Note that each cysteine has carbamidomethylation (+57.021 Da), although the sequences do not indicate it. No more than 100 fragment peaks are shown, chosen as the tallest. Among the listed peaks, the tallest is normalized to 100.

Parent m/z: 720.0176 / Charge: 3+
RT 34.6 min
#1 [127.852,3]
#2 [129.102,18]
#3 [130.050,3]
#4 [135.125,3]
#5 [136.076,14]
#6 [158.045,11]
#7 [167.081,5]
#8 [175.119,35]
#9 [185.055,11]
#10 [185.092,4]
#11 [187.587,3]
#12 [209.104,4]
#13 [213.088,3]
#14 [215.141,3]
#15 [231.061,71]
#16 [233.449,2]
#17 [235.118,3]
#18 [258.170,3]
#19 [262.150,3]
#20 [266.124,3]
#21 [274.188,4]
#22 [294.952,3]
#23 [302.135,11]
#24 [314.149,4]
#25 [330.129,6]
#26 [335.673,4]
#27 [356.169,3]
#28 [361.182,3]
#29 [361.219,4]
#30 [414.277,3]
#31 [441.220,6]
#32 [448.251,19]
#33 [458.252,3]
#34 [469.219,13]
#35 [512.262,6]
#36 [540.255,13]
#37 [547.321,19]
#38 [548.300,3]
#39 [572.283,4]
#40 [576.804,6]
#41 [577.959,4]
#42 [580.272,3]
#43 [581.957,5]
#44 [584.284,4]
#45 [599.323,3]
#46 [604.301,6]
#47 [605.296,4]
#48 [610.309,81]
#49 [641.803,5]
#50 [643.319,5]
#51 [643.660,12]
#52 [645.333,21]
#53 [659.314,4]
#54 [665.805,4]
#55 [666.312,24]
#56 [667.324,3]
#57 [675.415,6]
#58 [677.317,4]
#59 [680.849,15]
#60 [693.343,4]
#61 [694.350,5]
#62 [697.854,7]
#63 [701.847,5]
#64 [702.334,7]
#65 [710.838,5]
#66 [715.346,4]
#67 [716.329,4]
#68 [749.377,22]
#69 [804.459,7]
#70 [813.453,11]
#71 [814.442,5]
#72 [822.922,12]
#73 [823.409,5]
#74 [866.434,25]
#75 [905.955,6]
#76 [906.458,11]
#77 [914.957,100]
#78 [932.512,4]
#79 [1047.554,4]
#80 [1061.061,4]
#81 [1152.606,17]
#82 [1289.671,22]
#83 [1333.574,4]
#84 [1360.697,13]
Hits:
#1 DDVPSFHAHGYQEKVSSVR: firm, 99%
Mods: none | Chemical formula: C94H140N28O31 | Monoisotopic mass: 2157.0239 Da | Mass error: +3.3 ppm | Matched intensity: 69% | Bond coverage: 16 of 18 | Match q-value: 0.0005 | Specificity: one end was not made by the enzyme
Annotation:
imm Y: 136.076
internal PS-H2O: 167.081
y1: 175.119
internal PS: 185.092
internal HA: 209.104
b2: 231.061
internal AHG: 266.124
y2: 274.188
a3: 302.135
b3: 330.129
internal FHA: 356.169
y3: 361.219
y4: 448.251
y8-NH3++: 458.252
internal PSFH: 469.219
internal PSFHA: 540.255
y5: 547.321
y10++: 576.804
y16+++: 610.309
y11++: 645.333
y6: 675.415
internal PSFHAH: 677.317
y12++: 680.849
y13++: 749.377
y7: 804.459
y14++: 822.922
y15++: 866.434
y16-H2O++: 905.955
y16-H2O++ M+1: 906.458
y16++: 914.957
y8: 932.512
y10: 1152.606
y11: 1289.671
y12: 1360.697

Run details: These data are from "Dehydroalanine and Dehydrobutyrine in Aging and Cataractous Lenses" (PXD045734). This sample is of Homo sapiens origin. Sample conditions: material: lens fiber cells; extract: urea-insoluble fraction; lens region: outer nucleus. Digestion of the proteins employed trypsin. Run on Q Exactive, fragmented with HCD.